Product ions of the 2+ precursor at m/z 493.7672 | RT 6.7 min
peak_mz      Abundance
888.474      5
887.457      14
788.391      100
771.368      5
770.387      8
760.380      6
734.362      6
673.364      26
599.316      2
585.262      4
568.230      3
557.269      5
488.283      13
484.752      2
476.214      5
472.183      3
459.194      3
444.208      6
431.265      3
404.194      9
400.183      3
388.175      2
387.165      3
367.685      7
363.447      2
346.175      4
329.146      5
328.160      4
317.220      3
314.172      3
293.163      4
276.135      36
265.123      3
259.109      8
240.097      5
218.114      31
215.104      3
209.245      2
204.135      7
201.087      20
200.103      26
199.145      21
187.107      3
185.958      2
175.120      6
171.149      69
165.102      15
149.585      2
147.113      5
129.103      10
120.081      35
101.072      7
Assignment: VVDGQGGGIGK, 99%
Molecular formula: C41H71N13O15 | Calculated monoisotopic mass: 985.5193 Da | Explained intensity: 52% | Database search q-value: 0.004 | Specificity: one end was not made by the enzyme | Residues whose order the peaks leave open: G4-Q5
Fragment matches: y1 +K at 147.11, y2 +G at 204.14, y3 +I at 317.22, y5 +GG at 431.27, y6 +G at 488.28, y8 +GQ at 673.36, y9 +D at 788.39, y10 +V at 887.46, b2 +VV at 199.15, b3 +D at 314.17, y1-H2O at 129.10, y2-NH3 at 187.11, y7-NH3 at 599.32, y9-H2O at 770.39, y9-NH3 at 771.37, a2 at 171.15, internal-VD at 215.10, internal-VDGQ at 400.18, Q immonium at 101.07

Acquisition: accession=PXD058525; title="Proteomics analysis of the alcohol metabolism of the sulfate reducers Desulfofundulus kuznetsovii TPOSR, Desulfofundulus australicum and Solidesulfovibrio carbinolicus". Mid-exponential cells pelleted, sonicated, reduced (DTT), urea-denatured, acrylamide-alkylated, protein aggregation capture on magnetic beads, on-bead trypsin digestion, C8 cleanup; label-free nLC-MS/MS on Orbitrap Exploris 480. Proteins were cut into peptides with trypsin. Fragment spectra were generated by HCD and measured on Orbitrap Exploris 480.